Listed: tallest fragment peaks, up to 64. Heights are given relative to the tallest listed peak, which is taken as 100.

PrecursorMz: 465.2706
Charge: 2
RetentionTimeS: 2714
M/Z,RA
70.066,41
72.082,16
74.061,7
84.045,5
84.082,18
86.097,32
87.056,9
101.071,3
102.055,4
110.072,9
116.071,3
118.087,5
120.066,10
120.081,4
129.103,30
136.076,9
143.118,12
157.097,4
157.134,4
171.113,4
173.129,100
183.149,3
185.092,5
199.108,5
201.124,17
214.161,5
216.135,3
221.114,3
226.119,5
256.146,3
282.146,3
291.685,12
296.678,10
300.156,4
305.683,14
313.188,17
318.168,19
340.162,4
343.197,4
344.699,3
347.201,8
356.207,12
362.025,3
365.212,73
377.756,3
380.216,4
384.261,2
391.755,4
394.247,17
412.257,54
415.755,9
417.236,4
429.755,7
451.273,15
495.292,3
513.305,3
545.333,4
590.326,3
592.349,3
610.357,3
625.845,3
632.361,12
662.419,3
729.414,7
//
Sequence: SLPSKVPTT, high
Mods: none
Formula: C41H72N10O14
Calculated mass: 928.5229 Da
Error: +4.0 ppm
Share of listed intensity explained: 67%
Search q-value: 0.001
Protein match: Mitochondrial antiviral-signaling protein (MAVS, Q7Z434)
Location: 293-301
Observed mass: 928.527 Da
Residues the ladder does not order: S1-L2
Annotation: 70.066 is imm P, 72.082 is imm V, 74.061 is imm T, 84.082 is imm K-NH3, 86.097 is imm L/I, 102.055 is y1-H2O, 120.066 is y1, 157.097 is int PS-CO, 171.113 is int PT-CO, 173.129 is a2, 185.092 is int PS, 199.108 is int PT, 201.124 is b2, 216.135 is int SK, 221.114 is y2, 300.156 is y3-H2O, 313.188 is int PSK, 318.168 is y3, 356.207 is y7-H2O²⁺, 365.212 is y7²⁺, 412.257 is int PSKV, 417.236 is y4, 495.292 is b5-H2O, 513.305 is b5, 545.333 is y5, 610.357 is int PSKVPT, 632.361 is y6, 729.414 is y7

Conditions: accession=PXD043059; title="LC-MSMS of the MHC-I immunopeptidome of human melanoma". Derived from Homo sapiens. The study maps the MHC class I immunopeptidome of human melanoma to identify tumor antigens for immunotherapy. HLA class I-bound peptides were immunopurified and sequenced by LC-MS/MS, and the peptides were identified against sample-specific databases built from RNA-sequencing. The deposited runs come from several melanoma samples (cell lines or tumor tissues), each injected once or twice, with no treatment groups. Conditions of this sample: extract: MHC class I immunoprecipitated peptides. Keep in mind that nobody digested this sample with a protease before measuring it. Source instrument: orbitrap.